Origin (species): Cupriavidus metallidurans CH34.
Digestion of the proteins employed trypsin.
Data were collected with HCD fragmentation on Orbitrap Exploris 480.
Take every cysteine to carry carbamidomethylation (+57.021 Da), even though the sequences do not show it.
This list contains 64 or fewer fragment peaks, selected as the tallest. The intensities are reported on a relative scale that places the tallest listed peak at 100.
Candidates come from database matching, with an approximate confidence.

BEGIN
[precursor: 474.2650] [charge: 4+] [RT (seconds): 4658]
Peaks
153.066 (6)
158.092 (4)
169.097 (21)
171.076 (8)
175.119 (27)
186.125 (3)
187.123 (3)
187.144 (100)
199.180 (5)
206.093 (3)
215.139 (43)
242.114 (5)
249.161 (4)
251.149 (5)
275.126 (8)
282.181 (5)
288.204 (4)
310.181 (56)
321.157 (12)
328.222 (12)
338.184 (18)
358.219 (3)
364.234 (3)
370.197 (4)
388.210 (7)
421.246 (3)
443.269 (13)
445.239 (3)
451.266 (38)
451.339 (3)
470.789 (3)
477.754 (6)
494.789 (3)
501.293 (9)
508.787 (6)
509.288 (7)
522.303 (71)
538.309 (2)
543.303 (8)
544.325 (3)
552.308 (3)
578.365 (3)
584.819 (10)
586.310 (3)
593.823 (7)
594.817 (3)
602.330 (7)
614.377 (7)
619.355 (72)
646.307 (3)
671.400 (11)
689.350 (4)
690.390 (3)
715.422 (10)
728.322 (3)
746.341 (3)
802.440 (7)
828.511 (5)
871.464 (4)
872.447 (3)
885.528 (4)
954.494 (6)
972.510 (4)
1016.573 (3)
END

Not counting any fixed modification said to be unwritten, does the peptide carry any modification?
None.

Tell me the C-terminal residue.
Arginine, R.

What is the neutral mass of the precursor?
1893.031 Da [(m/z − 1.00728) × 4].

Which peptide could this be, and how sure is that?
TILIHHIGMSTAPALYR (confidence 0.99)

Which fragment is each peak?
y(1) 175.119, y(2) 338.184, y(3) 451.266, y(4) 522.303, y(5) 619.355, y(5)^2+ 310.181, y(6) 690.390, b(2) 215.139, b(3) 328.222, b(5) 578.365, b(6) 715.422, b(6)^2+ 358.219, b(7) 828.511, b(8) 885.528, b(8)^2+ 443.269, b(9) 1016.573, b(9)^2+ 508.787, b(10)^2+ 552.308, y(1)-NH3 158.092, y(2)-NH3 321.157, y(5)-NH3 602.330, b(10)-H2O^2+ 543.303, b(11)-H2O^2+ 593.823, a(2) 187.144, internal-AP 169.097, internal-IH 251.149, internal-HH 275.126, internal-PAL 282.181, internal-LIH 364.234, internal-IHH 388.210, internal-LIHH 501.293

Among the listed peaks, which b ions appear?
b2, b3, b5, b6, b7, b8, b9 and b10.